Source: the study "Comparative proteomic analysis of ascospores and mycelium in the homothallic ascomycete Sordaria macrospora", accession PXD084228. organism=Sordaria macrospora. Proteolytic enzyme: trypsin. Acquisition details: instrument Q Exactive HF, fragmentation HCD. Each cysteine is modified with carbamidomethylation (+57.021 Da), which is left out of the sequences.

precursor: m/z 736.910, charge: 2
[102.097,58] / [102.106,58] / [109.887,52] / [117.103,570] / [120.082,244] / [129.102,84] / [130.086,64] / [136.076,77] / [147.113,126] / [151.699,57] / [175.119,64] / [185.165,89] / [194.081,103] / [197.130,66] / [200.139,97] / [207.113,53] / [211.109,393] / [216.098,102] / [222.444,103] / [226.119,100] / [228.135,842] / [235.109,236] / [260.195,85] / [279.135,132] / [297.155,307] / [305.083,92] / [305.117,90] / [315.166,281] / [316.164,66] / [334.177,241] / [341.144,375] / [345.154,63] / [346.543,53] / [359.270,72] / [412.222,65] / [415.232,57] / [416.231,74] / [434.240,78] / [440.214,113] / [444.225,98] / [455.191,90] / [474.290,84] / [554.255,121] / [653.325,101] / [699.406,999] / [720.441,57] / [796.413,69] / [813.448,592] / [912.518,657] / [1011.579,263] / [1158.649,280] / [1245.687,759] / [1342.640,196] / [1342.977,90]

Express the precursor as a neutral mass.
Neutral mass: 1471.805 Da; formula: (m/z − 1.00728) × 2.

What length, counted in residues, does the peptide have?
13 residues long.

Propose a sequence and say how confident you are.
VQSFVVNPQDVLK
Confidence: 99%
Not ruled out: none

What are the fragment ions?
147.11 [y(1)], 260.20 [y(2)], 359.27 [y(3)], 474.29 [y(4)], 699.41 [y(6)], 813.45 [y(7)], 912.52 [y(8)], 1011.58 [y(9)], 1158.65 [y(10)], 1245.69 [y(11)], 228.14 [b(2)], 315.17 [b(3)], 129.10 [y(1)-H2O], 130.09 [y(1)-NH3], 796.41 [y(7)-NH3], 211.11 [b(2)-NH3], 297.16 [b(3)-H2O], 444.23 [b(4)-H2O], 200.14 [a(2)], 207.11 [int(SF-CO)], 216.10 [int(QS)], 226.12 [int(PQ)], 235.11 [int(SF)], 316.16 [int(SFV-H2O)], 334.18 [int(SFV)], 341.14 [int(PQD)], 440.21 [int(PQDV)], 455.19 [int(NPQD)], 120.08 [imm. F]

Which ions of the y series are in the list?
y1, y2, y3, y4, y6, y7, y8, y9, y10 and y11.

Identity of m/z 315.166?
The peak at m/z 315.166 comes from b(3), that is, the first 3 residues (VQS), charge 1+.

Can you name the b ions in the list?
b2 and b3.

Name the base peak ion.
Assignment for m/z 699.406: y(6), i.e. the last 6 residues (PQDVLK), charge 1+.